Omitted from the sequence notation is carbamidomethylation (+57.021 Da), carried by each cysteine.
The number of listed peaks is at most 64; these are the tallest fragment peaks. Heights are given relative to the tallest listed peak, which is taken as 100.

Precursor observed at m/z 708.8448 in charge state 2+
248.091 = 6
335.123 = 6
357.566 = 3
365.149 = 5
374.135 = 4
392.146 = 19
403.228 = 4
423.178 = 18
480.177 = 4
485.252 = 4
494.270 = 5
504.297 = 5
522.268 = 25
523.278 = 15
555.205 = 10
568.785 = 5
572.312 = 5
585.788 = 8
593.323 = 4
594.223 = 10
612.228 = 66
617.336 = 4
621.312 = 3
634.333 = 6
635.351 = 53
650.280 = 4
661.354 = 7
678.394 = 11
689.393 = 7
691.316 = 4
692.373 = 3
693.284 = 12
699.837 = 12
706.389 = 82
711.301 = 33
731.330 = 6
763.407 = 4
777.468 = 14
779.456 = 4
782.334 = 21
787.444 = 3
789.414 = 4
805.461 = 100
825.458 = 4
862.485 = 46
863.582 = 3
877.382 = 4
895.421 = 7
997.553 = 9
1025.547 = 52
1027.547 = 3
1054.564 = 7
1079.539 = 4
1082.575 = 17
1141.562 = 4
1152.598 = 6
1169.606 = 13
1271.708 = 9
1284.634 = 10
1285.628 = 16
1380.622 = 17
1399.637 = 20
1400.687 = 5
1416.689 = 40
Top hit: LDHGVLAVGYGSDN, probability 0.99
Precursor error: +4.9 ppm; Explained intensity: 78%; Backbone bonds with an ion: 9 of 13; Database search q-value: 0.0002; Neutral mass: 1415.675 Da; Residues whose order the peaks leave open: L1-V5
Peak identities: 248.091: y2; 335.123: y3; 392.146: y4; 555.205: y5; 612.228: y6; 711.301: y7; 782.334: y8; 895.421: y9; 522.268: b5; 635.351: b6; 706.389: b7; 805.461: b8; 403.228: b8^2; 862.485: b9; 1025.547: b10; 1082.575: b11; 1169.606: b12; 1284.634: b13; 374.135: y4-H2O; 594.223: y6-H2O; 693.284: y7-H2O; 585.788: y12-H2O^2; 617.336: b6-H2O; 787.444: b8-H2O; 678.394: a7; 777.468: a8; 997.553: a10; 699.837: prec-H2O^2; 1416.689: prec; 365.149: int. GYGS; 1285.628: b13 13C

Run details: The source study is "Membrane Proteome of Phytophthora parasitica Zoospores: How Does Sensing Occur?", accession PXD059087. Material from Phytophthora nicotianae was analysed. Digestion protease: trypsin. Instrument of acquisition: timsTOF Pro.